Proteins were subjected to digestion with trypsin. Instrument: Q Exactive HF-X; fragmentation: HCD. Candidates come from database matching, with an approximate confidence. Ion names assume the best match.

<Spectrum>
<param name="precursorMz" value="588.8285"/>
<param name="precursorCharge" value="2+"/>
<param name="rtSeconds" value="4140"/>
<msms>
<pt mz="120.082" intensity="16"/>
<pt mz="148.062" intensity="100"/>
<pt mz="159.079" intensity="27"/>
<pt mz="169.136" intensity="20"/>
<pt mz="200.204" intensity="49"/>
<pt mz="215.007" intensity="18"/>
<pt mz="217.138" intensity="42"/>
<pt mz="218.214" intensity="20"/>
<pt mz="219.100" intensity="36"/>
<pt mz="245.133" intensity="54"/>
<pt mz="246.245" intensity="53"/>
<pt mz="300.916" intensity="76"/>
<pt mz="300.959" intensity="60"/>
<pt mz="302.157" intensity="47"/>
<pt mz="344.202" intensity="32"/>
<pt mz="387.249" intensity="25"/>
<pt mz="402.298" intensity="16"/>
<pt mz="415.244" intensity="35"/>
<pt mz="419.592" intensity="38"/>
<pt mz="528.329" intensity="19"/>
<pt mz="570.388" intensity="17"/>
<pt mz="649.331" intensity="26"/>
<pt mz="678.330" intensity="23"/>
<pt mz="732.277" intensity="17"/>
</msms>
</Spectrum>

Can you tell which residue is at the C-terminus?
That is glutamate (E).

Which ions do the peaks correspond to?
120.082 is F immonium | 148.062 is y1 | 159.079 is int. SA | 217.138 is a2 | 219.100 is y2 | 245.133 is b2 | 302.157 is b3 | 344.202 is int. PFV | 387.249 is a4 | 415.244 is b4 | 528.329 is b5 | 649.331 is y6

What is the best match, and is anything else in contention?
1. IMGLLPFVSAE	99%

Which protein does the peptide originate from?
Small ribosomal subunit protein bS18 (rpsR, A0AAW9K6A3, Carnobacterium maltaromaticum), residues 68 to 78.